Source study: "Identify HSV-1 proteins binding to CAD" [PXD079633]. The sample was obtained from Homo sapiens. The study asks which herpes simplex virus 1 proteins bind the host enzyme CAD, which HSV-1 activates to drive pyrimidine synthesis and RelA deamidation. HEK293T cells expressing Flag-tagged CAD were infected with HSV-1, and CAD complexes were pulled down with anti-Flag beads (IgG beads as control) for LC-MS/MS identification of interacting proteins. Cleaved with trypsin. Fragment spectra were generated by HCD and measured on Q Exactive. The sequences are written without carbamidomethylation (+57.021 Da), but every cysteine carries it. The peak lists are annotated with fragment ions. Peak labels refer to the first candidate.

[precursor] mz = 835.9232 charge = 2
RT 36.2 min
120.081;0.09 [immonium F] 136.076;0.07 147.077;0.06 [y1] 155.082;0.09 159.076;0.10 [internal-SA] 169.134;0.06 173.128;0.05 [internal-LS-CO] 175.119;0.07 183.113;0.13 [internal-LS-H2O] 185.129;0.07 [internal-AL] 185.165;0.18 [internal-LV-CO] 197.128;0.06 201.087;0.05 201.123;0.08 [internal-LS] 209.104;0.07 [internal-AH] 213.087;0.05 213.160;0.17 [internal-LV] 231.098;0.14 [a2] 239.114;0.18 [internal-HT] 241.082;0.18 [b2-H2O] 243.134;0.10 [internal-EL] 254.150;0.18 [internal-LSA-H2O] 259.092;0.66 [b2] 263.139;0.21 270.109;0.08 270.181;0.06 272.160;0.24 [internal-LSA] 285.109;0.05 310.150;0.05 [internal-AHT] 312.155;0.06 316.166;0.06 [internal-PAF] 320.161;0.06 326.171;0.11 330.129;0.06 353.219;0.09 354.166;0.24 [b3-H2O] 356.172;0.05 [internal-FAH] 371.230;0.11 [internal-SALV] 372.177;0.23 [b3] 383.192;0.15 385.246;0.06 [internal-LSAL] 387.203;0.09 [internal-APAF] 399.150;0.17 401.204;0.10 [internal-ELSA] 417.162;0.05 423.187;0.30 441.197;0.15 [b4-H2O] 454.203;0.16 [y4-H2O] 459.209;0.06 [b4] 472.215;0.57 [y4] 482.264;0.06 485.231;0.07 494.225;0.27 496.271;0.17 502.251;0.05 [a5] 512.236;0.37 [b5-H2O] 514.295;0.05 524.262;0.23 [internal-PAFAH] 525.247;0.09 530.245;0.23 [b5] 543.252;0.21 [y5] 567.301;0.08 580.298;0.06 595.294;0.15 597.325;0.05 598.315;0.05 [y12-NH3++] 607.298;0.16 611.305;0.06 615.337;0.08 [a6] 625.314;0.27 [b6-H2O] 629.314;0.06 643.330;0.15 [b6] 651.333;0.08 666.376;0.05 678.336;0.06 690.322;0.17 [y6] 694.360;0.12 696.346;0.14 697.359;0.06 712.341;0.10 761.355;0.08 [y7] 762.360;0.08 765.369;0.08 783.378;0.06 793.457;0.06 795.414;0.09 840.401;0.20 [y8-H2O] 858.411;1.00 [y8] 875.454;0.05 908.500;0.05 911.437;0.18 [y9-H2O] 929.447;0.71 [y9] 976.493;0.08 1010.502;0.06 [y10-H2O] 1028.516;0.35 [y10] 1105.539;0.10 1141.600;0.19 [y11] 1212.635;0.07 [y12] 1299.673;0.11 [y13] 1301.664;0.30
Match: EELSALVAPAFAHTSQ - very high
Mods: none; Chemical formula: C74H115N19O25; Precursor mass error: +0.4 ppm; Cleavages seen: 12 of 15; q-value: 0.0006; Protein match: Multifunctional protein CAD (CAD, P27708); Location: 572-587; Cleavage: one end was not made by the enzyme; Order not shown by the fragments: H13-S15